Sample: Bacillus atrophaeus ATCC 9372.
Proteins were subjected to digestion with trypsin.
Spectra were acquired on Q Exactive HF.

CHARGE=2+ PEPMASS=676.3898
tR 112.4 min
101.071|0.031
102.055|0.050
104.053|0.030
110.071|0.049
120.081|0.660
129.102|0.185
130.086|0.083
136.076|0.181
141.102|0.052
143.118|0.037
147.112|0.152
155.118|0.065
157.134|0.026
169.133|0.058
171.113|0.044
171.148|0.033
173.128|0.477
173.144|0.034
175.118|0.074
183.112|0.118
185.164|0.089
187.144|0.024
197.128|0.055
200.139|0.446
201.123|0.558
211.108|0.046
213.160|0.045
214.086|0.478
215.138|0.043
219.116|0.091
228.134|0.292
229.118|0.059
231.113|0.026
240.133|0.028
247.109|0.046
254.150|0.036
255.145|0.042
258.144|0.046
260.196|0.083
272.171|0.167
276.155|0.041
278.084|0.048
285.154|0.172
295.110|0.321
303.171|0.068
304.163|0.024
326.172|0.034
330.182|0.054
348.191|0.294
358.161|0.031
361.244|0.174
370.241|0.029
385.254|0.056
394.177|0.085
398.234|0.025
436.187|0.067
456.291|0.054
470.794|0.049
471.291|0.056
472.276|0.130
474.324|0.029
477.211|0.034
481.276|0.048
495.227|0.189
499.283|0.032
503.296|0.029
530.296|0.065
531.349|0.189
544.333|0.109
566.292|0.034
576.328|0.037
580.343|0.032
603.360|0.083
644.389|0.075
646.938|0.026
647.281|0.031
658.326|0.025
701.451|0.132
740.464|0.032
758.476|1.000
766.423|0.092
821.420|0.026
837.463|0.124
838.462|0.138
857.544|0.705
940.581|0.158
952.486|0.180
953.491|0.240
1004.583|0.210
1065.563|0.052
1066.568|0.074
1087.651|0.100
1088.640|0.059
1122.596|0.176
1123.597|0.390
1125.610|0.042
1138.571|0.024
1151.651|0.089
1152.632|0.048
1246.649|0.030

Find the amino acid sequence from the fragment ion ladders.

For the precursor at m/z 676.3898 in charge state 2+, the neutral mass is 1350.765 Da.

y-ion series, C-terminus onward, starting at 19.018 (water plus a proton):
y1 147.112: +128.094 = K
y2 260.196: +113.084 = L/I
y3 361.244: +101.048 = T
y4 474.324: +113.080 = L/I
y5 531.349: +57.025 = G
y7 701.451: +170.102 = tentatively A + V, or G + L/I, order unknown
y8 758.476: +57.025 = G
y9 857.544: +99.068 = V
y10 1004.583: +147.039 = M(+15.99)
y11 1151.651: +147.068 = F
Taking the last y ion from MH+ leaves 200.12 = tentatively L/I + S, or T + V, order unknown

Take a proton (1.007) as the start and read the b series from the N-terminus:
b2 201.123: +200.116 = tentatively L/I + S, or T + V, order unknown
b3 348.191: +147.068 = F
b4 495.227: +147.036 = M(+15.99)
b? 821.420: +326.193 = a gap, left open

That gives [200.116 Da]FM[Oxidation]VG[170.102 Da]GLTLK; these steps do not settle the rest. Read L as L or I.

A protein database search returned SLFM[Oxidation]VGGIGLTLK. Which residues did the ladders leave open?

Gap 200.116 -> SL (200.116)
Gap 170.102 -> GI (170.106)
Peptide mass: 1350.758 Da (calculated).

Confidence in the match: very strong
Explained peaks: 104.053 -> imm. M, 120.081 -> imm. F, 129.102 -> y1-H2O, 130.086 -> y1-NH3, 143.118 -> GI-CO internal, 147.112 -> y1, 171.113 -> GI internal, 173.128 -> a2, 183.112 -> b2-H2O, 187.144 -> LT-CO internal, 197.128 -> LT-H2O internal, 201.123 -> b2, 215.138 -> LT internal, 219.116 -> M[Oxidation]V-CO internal, 228.134 -> GGI internal, 247.109 -> M[Oxidation]V internal, 260.196 -> y2, 285.154 -> GGIG internal, 295.110 -> FM[Oxidation] internal, 330.182 -> b3-H2O, 348.191 -> b3, 361.244 -> y3, 394.177 -> FM[Oxidation]V internal, 474.324 -> y4, 477.211 -> b4-H2O, 495.227 -> b4, 530.296 -> b5-CH4SO, 531.349 -> y5, 576.328 -> y11²⁺, 644.389 -> precursor-CH4SO²⁺, 701.451 -> y7, 740.464 -> y8-H2O, 758.476 -> y8, 821.420 -> b8, 857.544 -> y9, 940.581 -> y10-CH4SO, 1004.583 -> y10, 1087.651 -> y11-CH4SO, 1151.651 -> y11